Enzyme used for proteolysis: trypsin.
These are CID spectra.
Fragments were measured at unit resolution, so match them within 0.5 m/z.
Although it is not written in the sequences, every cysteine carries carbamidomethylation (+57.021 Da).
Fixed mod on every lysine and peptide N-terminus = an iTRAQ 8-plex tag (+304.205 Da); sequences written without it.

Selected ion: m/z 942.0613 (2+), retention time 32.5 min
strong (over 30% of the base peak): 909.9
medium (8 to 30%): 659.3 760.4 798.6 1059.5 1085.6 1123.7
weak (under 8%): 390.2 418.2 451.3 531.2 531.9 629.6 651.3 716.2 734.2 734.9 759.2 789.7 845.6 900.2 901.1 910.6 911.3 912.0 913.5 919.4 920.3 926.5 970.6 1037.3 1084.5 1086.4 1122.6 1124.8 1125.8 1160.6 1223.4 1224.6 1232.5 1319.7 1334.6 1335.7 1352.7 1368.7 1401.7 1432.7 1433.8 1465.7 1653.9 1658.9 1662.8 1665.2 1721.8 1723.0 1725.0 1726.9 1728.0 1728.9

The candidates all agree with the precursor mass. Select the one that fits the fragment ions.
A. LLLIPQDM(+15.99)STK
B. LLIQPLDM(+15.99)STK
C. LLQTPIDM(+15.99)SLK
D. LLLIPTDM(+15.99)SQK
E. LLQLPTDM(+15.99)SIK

C

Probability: 0.99
Fragment ions: 651.3 [y3] | 798.6 [y4] | 913.5 [y5] | 1123.7 [y7] | 1224.6 [y8] | 1465.7 [y10] | 418.2 [b1] | 531.2 [b2] | 659.3 [b3] | 760.4 [b4] | 1085.6 [b7] | 390.2 [a1] | 1086.4 [b7 isotope] | 1124.8 [y7 isotope]